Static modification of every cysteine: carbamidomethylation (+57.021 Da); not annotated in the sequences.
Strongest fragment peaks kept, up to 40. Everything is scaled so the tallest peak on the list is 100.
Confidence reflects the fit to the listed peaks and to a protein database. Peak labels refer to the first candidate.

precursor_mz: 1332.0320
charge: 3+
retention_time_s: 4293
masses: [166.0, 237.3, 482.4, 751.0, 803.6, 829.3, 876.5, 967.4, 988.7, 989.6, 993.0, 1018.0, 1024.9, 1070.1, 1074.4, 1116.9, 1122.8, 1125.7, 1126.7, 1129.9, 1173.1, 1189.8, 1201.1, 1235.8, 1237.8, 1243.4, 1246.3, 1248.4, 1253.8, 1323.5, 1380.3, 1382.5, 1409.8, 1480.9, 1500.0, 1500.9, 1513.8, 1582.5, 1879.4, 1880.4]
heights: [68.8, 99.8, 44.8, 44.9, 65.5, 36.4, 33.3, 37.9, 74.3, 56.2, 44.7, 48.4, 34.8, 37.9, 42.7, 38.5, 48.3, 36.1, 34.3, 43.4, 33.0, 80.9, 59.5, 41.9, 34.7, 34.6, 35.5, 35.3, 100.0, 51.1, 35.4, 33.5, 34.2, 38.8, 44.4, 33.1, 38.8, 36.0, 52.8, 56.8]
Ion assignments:
- 803.6: y7
- 988.7: y9
- 1125.7: y10
- 1409.8: y13
- 1382.5: y26^2+
- 1582.5: y29^2+
- 1879.4: y35^2+
- 1253.8: y35^3+
- 237.3: b2
- 993.0: b18^2+
- 989.6: y9 isotope
Best match: VHPDLGVIWVDAHTDIN(+0.98)TPLTTTSGNLHGQPVSFLLK, probability 45%

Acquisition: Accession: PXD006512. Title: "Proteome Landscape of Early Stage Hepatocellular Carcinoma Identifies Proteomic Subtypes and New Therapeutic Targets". organism=Homo sapiens. Digest: trypsin. MS/MS on Orbitrap Fusion, fragmentation by HCD. MS2 resolution: low (0.5 m/z tolerance).